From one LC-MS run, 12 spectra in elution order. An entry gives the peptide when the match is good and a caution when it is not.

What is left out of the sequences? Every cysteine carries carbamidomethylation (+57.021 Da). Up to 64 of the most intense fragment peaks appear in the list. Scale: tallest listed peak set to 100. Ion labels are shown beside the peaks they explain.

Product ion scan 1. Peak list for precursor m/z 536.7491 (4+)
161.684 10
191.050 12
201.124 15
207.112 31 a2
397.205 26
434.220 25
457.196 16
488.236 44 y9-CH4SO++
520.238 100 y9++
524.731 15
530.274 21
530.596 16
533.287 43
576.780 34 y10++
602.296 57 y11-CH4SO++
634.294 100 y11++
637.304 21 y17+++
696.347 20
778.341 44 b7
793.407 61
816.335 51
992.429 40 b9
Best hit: SFKDNEGVDLGADKM(ox)AM(ox)QR (very likely)
Bond coverage: 5 of 18; Neutral mass: 2142.967 Da

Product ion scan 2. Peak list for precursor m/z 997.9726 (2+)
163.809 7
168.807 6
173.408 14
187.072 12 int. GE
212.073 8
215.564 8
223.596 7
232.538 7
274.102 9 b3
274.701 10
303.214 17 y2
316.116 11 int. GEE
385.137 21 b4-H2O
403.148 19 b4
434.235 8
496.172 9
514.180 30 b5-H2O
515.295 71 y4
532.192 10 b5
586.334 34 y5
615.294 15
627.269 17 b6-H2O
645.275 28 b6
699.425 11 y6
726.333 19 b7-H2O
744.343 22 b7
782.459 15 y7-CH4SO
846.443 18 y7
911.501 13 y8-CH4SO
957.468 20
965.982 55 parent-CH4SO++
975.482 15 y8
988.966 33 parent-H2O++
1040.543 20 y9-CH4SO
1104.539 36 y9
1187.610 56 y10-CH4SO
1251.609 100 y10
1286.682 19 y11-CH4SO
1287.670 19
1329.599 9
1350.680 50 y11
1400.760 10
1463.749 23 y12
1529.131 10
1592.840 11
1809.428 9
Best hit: ESGEELVFEEM(ox)LAPDRK (near certain)
Bond coverage: 12 of 16; Neutral mass: 1993.931 Da

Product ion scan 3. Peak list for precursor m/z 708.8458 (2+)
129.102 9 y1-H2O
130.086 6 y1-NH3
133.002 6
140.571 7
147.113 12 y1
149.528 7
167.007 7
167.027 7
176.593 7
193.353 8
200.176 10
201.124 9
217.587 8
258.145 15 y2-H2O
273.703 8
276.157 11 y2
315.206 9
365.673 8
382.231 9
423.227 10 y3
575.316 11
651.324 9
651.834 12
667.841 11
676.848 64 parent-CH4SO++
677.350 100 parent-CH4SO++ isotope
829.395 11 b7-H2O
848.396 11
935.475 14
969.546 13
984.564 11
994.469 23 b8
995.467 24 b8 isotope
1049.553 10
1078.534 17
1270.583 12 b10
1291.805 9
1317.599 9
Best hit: DREM(ox)VLSFFEK (very likely)
Bond coverage: 3 of 10; Neutral mass: 1415.677 Da

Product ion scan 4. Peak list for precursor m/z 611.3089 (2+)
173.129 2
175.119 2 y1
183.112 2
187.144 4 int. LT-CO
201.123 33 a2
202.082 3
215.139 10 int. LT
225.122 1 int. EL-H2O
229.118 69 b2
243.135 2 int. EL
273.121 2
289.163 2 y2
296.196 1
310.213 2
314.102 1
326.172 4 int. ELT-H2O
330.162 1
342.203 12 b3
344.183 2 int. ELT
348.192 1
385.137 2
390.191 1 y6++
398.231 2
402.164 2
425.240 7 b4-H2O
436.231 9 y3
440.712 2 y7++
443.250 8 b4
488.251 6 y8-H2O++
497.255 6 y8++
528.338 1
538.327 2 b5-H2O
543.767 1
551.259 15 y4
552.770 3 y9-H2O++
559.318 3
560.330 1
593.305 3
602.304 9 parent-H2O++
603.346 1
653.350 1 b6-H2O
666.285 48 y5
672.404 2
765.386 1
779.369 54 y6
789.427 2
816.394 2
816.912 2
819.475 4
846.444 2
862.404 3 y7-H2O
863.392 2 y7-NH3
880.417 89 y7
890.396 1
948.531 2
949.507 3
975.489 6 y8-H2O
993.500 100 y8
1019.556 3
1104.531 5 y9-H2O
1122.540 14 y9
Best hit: VELTLDDFNR (near certain)
Bond coverage: 9 of 9; Neutral mass: 1220.603 Da
Further peaks fit a co-eluting peptide: SNAEFLAEIAR, 2+, precursor 610.82. Ions: b2 202.082, b3 273.121, b4 402.164, y5 559.318, y6 672.404, y7 819.475, y9 1019.556

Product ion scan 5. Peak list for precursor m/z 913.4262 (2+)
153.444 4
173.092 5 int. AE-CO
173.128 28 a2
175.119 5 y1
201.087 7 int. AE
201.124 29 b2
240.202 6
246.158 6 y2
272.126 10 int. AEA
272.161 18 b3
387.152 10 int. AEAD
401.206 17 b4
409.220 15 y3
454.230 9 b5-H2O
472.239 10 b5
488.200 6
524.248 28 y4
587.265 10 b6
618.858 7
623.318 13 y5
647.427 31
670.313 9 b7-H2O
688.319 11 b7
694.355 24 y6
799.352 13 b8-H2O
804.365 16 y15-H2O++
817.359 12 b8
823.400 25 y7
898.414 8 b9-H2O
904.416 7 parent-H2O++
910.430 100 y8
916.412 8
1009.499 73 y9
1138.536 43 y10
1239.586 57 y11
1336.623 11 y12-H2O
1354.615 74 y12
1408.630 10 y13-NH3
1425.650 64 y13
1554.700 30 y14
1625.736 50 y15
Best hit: TVAEADTEVSEAVDYAR (near certain)
Bond coverage: 15 of 16; Neutral mass: 1824.838 Da

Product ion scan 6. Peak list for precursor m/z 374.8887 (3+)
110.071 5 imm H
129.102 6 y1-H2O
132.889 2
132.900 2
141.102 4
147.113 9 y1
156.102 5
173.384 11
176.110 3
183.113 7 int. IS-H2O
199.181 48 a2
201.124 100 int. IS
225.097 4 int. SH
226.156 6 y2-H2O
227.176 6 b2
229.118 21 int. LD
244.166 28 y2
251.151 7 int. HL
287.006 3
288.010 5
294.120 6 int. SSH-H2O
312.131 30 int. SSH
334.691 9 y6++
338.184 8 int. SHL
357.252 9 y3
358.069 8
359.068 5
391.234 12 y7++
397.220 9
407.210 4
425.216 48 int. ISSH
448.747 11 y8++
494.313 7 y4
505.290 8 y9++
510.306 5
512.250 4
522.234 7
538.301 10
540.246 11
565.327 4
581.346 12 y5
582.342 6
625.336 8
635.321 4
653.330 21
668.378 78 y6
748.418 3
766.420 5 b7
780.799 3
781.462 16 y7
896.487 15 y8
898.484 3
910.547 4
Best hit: LLDISSHLPK (near certain)
Bond coverage: 9 of 9; Neutral mass: 1121.644 Da

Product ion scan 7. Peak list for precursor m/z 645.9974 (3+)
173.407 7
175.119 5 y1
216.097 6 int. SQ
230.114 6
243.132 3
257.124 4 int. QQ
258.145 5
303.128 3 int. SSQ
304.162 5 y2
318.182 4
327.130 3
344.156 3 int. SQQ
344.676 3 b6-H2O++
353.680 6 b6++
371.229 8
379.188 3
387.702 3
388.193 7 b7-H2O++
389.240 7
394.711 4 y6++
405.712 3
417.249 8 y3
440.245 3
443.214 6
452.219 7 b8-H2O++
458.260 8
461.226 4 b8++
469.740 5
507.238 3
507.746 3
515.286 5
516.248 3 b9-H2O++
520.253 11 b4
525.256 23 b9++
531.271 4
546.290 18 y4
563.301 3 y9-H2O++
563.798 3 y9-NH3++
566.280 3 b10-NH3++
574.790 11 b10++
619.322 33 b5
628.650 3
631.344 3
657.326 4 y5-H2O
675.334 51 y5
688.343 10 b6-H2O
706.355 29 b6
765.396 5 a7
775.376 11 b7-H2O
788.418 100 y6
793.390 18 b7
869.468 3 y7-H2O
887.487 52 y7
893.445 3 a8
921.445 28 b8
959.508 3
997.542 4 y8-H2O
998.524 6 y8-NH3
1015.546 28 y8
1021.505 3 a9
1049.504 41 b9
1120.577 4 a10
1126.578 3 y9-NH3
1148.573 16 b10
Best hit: RFSEVSSQQVLEELER (near certain)
Bond coverage: 12 of 15; Neutral mass: 1934.970 Da

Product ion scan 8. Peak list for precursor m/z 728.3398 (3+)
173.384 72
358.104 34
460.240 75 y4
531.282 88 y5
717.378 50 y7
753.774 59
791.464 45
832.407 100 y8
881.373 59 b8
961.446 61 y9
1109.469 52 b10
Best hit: DIAADM(ox)TFLDLEDSVAPSEK (very likely)
Bond coverage: 7 of 19; Neutral mass: 2181.998 Da

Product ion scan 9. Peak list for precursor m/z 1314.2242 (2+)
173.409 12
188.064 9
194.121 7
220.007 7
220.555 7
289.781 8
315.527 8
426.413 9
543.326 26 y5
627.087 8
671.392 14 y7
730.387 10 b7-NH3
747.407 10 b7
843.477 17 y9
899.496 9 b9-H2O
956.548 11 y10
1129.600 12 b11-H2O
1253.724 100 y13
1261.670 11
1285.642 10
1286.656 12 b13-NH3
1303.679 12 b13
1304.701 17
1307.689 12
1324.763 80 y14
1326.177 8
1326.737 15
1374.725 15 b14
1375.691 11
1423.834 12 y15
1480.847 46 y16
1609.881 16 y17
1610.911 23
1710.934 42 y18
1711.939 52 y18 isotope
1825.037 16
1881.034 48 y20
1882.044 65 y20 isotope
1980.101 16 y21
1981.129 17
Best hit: LTNGVYVGLTEGVAPTVLTAGAPAVTR (very likely)
Bond coverage: 12 of 26; Neutral mass: 2626.434 Da

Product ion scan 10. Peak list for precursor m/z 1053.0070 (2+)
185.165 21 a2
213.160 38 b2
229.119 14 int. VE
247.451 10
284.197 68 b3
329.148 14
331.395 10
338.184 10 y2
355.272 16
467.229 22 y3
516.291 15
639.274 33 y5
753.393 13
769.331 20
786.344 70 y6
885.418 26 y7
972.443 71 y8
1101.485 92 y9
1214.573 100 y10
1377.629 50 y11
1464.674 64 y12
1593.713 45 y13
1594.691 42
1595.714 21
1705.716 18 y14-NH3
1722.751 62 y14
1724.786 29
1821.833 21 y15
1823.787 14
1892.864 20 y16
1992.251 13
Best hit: VIAVEESYLESVFGDEYR (near certain)
Bond coverage: 14 of 17; Neutral mass: 2103.999 Da

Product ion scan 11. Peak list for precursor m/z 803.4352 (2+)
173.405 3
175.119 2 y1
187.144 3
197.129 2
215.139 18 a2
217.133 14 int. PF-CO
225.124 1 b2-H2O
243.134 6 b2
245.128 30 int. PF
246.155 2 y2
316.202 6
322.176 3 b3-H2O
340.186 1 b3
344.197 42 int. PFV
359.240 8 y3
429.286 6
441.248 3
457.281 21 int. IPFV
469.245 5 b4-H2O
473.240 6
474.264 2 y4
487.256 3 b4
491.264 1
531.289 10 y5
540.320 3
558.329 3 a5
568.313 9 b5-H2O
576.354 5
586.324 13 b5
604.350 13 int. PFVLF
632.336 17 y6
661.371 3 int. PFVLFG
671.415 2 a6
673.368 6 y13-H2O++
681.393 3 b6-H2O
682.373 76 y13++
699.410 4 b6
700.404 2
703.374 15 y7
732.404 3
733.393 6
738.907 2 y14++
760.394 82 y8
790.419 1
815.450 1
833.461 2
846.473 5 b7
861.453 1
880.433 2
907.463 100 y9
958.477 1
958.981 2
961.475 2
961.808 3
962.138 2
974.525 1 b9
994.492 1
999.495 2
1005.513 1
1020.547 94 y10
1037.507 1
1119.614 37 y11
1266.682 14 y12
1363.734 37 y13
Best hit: EIPFVLFGATGDLAR (near certain)
Bond coverage: 14 of 14; Neutral mass: 1604.856 Da

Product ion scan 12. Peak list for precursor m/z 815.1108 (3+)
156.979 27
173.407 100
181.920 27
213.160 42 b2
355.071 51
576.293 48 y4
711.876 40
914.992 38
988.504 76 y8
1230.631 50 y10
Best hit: LVIAGPTLWVYEINNALLQCR (toss-up)
Neutral mass: 2442.311 Da

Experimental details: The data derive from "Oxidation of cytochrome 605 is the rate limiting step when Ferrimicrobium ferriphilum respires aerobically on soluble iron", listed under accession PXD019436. Sample: Ferrimicrobium acidiphilum DSM 19497. Experimental condition: strain: DSM 19497; material: cells. Protein cleavage by trypsin. Instrument: Orbitrap Fusion; fragmentation: HCD.